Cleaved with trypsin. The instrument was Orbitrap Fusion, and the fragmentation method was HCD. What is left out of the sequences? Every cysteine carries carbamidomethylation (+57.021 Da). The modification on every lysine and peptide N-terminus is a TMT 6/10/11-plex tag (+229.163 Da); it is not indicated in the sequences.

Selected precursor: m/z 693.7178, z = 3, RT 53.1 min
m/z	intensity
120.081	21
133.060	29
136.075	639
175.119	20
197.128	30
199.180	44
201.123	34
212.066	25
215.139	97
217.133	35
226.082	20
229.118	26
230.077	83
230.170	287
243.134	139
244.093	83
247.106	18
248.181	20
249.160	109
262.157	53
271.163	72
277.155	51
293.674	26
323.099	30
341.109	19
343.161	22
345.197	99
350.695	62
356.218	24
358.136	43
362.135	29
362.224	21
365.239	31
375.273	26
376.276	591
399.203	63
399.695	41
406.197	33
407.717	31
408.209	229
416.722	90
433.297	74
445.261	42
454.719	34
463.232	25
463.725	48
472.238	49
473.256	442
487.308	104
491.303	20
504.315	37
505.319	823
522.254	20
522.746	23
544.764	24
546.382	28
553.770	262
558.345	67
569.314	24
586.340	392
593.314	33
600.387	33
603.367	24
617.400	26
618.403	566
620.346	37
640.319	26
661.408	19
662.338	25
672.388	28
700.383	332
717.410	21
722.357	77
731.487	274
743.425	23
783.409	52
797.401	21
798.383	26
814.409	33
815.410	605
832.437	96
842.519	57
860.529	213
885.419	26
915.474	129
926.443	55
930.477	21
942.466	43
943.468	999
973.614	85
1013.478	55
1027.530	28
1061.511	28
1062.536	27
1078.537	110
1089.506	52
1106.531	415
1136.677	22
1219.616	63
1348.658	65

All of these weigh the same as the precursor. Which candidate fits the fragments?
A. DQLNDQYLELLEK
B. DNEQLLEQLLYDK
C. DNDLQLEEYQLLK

Best fit: A
Count of matched b and y ions: 17 for A, 4 for B and 3 for C.

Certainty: 99%
Peak labels: 136.08 imm Y; 215.14 LE-CO internal; 230.08 ND internal; 230.17 tag ion; 243.13 LE internal; 244.09 DQ internal; 249.16 YL-CO internal; 277.16 YL internal; 343.16 LND internal; 345.20 b1; 356.22 LEL internal; 358.14 NDQ internal; 376.28 y1; 406.20 YLE internal; 445.26 a2; 473.26 b2; 487.31 y6²⁺; 505.32 y2; 558.35 a3; 569.31 b3-NH3; 586.34 b3; 600.39 y3-H2O; 618.40 y3; 672.39 a4; 700.38 b4; 731.49 y4; 797.40 b5-H2O; 798.38 b5-NH3; 815.41 b5; 842.52 y5-H2O; 860.53 y5; 915.47 a6; 926.44 b6-NH3; 943.47 b6; 973.61 y6; 1078.54 a7; 1089.51 b7-NH3; 1106.53 b7; 1136.68 y7; 1219.62 b8; 1348.66 b9
Likely interfering peptide: FTDEYQLYEDIGK, charge 3, m/z 693.70; its peaks: 433.30 y2; 546.38 y3; 593.31 b3; 661.41 y4; 722.36 b4; 885.42 b5; 1013.48 b6